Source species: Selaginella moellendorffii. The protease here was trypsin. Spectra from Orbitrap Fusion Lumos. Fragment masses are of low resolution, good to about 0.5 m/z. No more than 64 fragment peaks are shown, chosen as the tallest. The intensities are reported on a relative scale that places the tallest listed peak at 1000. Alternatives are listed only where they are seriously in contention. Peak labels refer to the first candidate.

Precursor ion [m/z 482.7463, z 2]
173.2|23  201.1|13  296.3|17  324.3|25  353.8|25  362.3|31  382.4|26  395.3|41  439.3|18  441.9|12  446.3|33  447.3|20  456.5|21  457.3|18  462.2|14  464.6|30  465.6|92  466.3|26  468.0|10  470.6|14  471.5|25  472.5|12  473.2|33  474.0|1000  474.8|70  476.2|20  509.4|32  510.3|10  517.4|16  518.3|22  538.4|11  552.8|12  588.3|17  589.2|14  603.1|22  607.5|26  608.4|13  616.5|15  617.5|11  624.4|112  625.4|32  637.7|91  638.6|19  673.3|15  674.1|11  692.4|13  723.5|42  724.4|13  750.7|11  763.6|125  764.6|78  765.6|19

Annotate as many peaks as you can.
y3 = 395.3, y4 = 509.4, y5 = 624.4, y6 = 723.5, y6++ = 362.3, y5-NH3 = 607.5, b3-NH3 = 324.3, p-H2O++ = 474.0, y4 isotope = 510.3, y5-NH3 isotope = 608.4, y5 isotope = 625.4, y6 isotope = 724.4

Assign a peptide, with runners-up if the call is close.
1. QLVDNGYR, probability 95%

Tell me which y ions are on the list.
y3, y4, y5 and y6.